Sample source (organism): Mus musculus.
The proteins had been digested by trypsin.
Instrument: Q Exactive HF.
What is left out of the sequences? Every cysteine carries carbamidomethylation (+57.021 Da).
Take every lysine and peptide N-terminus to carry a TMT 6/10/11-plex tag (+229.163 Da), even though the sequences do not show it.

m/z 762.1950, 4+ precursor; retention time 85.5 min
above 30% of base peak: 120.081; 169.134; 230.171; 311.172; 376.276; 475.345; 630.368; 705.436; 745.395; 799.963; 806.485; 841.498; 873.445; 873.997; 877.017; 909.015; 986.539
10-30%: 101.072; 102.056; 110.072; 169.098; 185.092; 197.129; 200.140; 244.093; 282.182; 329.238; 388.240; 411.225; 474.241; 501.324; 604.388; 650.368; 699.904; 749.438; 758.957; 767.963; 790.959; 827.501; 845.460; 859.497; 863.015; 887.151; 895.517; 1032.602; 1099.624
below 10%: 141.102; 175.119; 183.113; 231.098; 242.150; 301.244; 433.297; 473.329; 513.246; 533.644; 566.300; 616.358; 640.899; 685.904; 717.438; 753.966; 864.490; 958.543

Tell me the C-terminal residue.
K, lysine.

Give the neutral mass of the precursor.
In daltons, 3044.751, from (m/z − 1.00728) × 4.

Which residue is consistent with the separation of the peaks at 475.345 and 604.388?
That is a gap of 129.043, so it matches glutamate (E) (residue mass 129.043).

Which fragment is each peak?
376.276 y1
230.171 intact tag
120.081 F immonium
475.345 y2
909.015 b15^2
806.485 y5
705.436 y4
311.172 internal PVN
799.963 b13^2
604.388 y3
790.959 b13-H2O^2
650.368 b10^2
699.904 b11^2
102.056 E immonium
749.438 b12^2
329.238 b1
301.244 a1
616.358 b4
864.490 b14-H2O^2

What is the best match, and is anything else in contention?
VETGILRPGM(ox)VVTFAPVNITTEVK
Probability correct: 0.99